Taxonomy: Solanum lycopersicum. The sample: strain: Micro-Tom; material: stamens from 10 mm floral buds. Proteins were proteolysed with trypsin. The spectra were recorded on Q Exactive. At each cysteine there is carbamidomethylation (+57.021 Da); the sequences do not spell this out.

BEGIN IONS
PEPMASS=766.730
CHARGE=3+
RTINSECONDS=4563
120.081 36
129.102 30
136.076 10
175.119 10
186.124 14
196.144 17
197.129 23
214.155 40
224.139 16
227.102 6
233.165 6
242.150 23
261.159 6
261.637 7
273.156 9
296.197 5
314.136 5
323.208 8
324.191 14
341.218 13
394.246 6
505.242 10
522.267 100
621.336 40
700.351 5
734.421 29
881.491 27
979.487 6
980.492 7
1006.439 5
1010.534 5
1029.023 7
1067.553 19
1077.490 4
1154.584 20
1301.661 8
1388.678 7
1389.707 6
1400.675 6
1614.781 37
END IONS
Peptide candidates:
* QLVASGKPESFSGEFLVPSYR	99%
PTMs: none
Chemical formula: C105H160N26O32
Bonds covered: 13 of 20
Measured neutral mass: 2297.168 Da
Order not fixed by the main ion series: Q1-L2, A4-K7, P8-E9, P18-Y20
Peak assignments: 120.08: immonium F; 136.08: immonium Y; 175.12: y1; 186.12: internal GK; 197.13: internal VP; 214.16: a2; 224.14: b2-H2O; 227.10: internal PE; 233.17: internal FL-CO; 242.15: b2; 261.16: internal FL; 261.64: y4++; 273.16: internal SGK; 314.14: internal PES; 323.21: b3-H2O; 324.19: b3-NH3; 341.22: b3; 394.25: b4-H2O; 505.24: y4-NH3; 522.27: y4; 621.34: y5; 700.35: b14-H2O++; 734.42: y6; 881.49: y7; 979.49: y18++; 1010.53: y8; 1029.02: y19++; 1067.55: y9; 1154.58: y10; 1301.66: y11; 1388.68: y12; 1400.68: b14-NH3; 1614.78: y14